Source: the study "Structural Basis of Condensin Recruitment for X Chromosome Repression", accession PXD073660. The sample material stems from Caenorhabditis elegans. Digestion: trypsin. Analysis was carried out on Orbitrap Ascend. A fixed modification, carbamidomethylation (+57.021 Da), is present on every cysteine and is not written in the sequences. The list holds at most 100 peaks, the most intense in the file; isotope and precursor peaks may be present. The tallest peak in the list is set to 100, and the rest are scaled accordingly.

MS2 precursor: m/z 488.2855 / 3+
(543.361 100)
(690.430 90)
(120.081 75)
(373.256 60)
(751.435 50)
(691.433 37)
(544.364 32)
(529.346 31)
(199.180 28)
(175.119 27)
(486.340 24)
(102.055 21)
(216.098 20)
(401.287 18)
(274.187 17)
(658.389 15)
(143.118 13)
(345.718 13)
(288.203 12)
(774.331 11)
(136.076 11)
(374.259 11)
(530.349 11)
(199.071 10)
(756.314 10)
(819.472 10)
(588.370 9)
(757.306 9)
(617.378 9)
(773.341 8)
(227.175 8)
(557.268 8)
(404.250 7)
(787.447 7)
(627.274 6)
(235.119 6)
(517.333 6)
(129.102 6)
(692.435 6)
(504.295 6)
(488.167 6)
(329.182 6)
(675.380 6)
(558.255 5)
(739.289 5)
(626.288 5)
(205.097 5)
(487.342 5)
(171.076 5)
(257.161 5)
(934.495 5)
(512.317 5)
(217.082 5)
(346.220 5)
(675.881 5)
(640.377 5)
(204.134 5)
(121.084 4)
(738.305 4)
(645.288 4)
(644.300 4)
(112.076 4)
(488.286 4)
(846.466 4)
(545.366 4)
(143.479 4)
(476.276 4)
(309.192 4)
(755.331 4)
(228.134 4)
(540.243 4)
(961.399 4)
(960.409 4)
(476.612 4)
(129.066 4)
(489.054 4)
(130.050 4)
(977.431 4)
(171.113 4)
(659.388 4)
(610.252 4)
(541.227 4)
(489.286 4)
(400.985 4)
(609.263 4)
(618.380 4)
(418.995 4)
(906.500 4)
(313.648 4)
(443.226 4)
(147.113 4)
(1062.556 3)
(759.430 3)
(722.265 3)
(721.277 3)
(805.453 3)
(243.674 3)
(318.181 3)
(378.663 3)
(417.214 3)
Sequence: LPHLK(fo)STEQLLR 90%
Modifications: formylation on K5
Chemical formula: C65H111N19O19
Calculated monoisotopic mass: 1461.8304 Da
Error: +2.9 ppm
Explained intensity: 19%
Residues the ladder does not order: P2-K5
Fragment ions: y4+ at 529.346, y1+ at 175.119, E immonium at 102.055, y3+ at 401.287, y5+ at 658.389, y2+ at 288.203, y4+ M+1 at 530.349, b5+ at 617.378, b7-H2O+ at 787.447, y11++ at 675.380, b8+ at 934.495, y4-NH3+ at 512.317, y11++ M+1 at 675.881, y5-H2O+ at 640.377, precursor+++ at 488.286, y7+ at 846.466, b5++ at 309.192, y5+ M+1 at 659.388, b5+ M+1 at 618.380, a8+ at 906.500, b9+ at 1062.556, y6+ at 759.430, b7+ at 805.453